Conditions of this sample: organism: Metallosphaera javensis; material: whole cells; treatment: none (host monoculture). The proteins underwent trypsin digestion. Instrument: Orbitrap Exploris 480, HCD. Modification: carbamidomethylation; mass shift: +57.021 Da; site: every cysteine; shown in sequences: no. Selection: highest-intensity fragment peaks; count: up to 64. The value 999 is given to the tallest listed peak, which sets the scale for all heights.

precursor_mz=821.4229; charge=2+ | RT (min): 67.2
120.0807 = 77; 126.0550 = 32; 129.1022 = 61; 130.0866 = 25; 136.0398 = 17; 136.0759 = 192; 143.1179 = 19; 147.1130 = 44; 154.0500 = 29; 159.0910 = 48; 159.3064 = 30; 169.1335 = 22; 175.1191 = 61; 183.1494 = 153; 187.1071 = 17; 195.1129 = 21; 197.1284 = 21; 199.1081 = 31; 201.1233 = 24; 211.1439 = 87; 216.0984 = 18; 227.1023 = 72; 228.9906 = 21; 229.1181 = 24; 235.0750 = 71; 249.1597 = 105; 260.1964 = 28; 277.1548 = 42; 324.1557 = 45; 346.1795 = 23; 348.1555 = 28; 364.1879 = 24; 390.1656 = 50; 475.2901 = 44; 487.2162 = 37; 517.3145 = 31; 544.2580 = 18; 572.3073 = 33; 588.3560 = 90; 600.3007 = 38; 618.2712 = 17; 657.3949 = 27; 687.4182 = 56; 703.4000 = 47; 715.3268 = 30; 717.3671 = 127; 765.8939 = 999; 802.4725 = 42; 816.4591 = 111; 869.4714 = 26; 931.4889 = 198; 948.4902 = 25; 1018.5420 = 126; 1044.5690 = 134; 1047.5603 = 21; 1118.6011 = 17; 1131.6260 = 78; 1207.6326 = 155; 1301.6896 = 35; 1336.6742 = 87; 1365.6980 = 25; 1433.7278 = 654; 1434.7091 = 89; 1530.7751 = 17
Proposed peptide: LYSM[Oxidation]LSEVDLSQIK
ID confidence: very high, 99%
Other contenders: none in contention
Formula: C72H120N16O25S
Precursor mass error: -1.1 ppm
Intensity explained: 19%
Bonds covered: 9 of 13
Order not shown by the fragments: L1-Y2, S6-E7, D9-L10, S11-Q12
Assigned peaks:
imm. Y: 136.0759
y9: 1018.5420
a2: 249.1597
y10: 1131.6260
y1-18: 129.1022
y6: 703.4000
y1: 147.1130
y4: 475.2901
b2: 277.1548
y7: 802.4725
y12-64: 1301.6896
y2: 260.1964
y1-17: 130.0866
y12: 1365.6980
b3: 364.1879
b3-18: 346.1795